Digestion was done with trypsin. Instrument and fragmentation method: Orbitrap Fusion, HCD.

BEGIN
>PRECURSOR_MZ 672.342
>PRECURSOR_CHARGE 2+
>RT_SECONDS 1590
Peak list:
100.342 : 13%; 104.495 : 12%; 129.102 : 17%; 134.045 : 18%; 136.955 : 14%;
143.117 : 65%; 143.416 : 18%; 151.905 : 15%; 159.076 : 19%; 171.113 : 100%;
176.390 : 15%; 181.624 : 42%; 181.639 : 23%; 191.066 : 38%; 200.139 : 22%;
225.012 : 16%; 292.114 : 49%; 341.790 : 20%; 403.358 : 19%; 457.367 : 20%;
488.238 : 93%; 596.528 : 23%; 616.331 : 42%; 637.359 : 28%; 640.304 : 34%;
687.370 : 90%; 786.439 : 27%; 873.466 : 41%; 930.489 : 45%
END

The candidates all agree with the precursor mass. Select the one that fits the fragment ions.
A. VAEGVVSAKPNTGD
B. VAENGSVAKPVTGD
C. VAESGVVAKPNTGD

It is B, VAENGSVAKPVTGD.

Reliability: 0.99
Ions assigned: y1 +D = 134.045, y2 +G = 191.066, y3 +T = 292.114, y5 +PV = 488.238, y6 +K = 616.331, y7 +A = 687.370, y8 +V = 786.439, y9 +S = 873.466, y10 +G = 930.489, b2 +VA = 171.113, b7-17 = 640.304, a2 = 143.117, TG internal = 159.076, AK internal = 200.139